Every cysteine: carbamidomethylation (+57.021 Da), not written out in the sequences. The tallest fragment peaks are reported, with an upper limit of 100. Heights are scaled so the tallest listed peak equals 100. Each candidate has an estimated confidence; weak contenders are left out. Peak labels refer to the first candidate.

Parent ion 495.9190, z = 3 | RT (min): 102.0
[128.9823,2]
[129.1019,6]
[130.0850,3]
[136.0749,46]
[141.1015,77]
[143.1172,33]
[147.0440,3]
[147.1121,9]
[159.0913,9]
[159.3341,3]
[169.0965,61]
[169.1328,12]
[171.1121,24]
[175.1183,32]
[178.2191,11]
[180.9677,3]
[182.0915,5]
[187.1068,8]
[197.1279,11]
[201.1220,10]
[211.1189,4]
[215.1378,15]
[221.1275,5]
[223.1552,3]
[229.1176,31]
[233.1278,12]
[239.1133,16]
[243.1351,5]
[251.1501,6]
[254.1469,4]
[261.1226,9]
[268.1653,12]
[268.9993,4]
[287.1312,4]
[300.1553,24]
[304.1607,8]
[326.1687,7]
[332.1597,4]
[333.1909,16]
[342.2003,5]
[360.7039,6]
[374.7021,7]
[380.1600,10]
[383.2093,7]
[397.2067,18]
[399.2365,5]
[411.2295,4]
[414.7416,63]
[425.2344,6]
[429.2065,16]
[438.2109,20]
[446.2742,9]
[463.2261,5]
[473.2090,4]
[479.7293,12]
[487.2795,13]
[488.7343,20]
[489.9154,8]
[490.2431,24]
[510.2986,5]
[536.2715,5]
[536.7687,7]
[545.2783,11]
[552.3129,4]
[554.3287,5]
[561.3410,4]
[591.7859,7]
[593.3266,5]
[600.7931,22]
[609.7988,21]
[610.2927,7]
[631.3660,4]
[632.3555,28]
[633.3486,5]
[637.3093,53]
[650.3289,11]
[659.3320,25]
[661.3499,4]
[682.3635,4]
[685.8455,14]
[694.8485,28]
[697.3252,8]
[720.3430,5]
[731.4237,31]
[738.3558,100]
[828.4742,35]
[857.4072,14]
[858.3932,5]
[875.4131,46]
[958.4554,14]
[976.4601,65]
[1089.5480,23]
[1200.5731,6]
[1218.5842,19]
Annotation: y1 +R (175.1183); y2 +E (304.1607); y3 +W (490.2431); y4 +F (637.3093); y5 +T (738.3558); y6 +H (875.4131); y6++ (438.2109); y7 +T (976.4601); y7++ (488.7343); y8 +I (1089.5480); y8++ (545.2783); y9 +E (1218.5842); y9++ (609.7988); y10++ +V (659.3320); y11++ +A (694.8485); b2 +PA (169.0965); b3 +V (268.1653); b4 +E (397.2067); b5 +I (510.2986); b7++ +TH (374.7021); y2-NH3 (287.1312); y3-NH3 (473.2090); y5-H2O (720.3430); y6-H2O (857.4072); y6-NH3 (858.3932); y6-H2O++ (429.2065); y7-H2O (958.4554); y7-H2O++ (479.7293); y8-H2O++ (536.2715); y8-NH3++ (536.7687); y9-H2O (1200.5731); y9-H2O++ (600.7931); y10-H2O++ (650.3289); y11-H2O++ (685.8455); b6-H2O (593.3266); a2 (141.1015); prec-H2O+++ (489.9154); internal AV-CO (143.1172); internal AV (171.1121); internal IT-H2O (197.1279); internal VE-CO (201.1220); internal TH-CO (211.1189); internal IT (215.1378); internal VE (229.1176); internal TH (239.1133); internal EI (243.1351); internal AVE (300.1553); internal VEI (342.2003); immonium W (159.0913)
Top hit: PAVEITHTFWER
Confidence: 99%
PTMs: none
Molecular formula: C69H100N18O19
Calculated monoisotopic mass: 1484.7412 Da
Error: -4.1 ppm
Cleavages seen: 11 of 11
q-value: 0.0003
Species: Homo sapiens
Peptide ends: one end was not made by the enzyme
Residues whose order the peaks leave open: none

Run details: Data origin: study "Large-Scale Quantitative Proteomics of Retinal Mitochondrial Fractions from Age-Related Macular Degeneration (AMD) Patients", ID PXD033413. The sample was taken from Homo sapiens. enzyme=trypsin. Instrument of acquisition: Orbitrap Fusion Lumos.